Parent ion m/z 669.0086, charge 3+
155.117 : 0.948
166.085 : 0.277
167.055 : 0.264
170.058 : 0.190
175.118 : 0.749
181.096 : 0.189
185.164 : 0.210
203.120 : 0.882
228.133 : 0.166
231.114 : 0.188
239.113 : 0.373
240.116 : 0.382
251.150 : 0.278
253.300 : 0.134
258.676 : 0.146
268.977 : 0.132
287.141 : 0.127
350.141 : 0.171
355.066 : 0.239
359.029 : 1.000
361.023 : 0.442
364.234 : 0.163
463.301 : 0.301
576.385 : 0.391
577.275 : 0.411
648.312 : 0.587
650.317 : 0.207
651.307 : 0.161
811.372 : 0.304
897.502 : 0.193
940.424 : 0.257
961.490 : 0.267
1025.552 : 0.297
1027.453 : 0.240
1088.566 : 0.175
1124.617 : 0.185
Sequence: HLLVIGPTFSEYAAAMER, 99%
Molecular formula: C91H141N23O26S; Theoretical neutral mass: 2004.0139 Da; Mass error: -4.9 ppm; Source protein: threonine-phosphate decarboxylase (cobD, A0A0K2GBD4); Location: 102-119; Protein's organism: Nitrospira moscoviensis; Order not shown by the fragments: H1-L2, G6-F9, A14-E17
Peak assignments: 175.118 y1; 648.312 y6; 577.275 y5; 576.385 b5; 811.372 y7; 463.301 b4; 251.150 b2; 940.424 y8; 1027.453 y9; 364.234 b3

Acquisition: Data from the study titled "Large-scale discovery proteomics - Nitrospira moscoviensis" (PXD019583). This one is from Nitrospira moscoviensis. Sample conditions: run type: fraction series; strain: M-1; genome: NZ_CP011801.1; material: cells; medium: NOB mineral salts medium with nitrite; setting: membrane bioreactor, steady state; extract: soluble protein fraction, high pH reversed-phase fractionated; fraction: high pH fraction 8. Protease used: trypsin. The mass spectrometer was Q Exactive.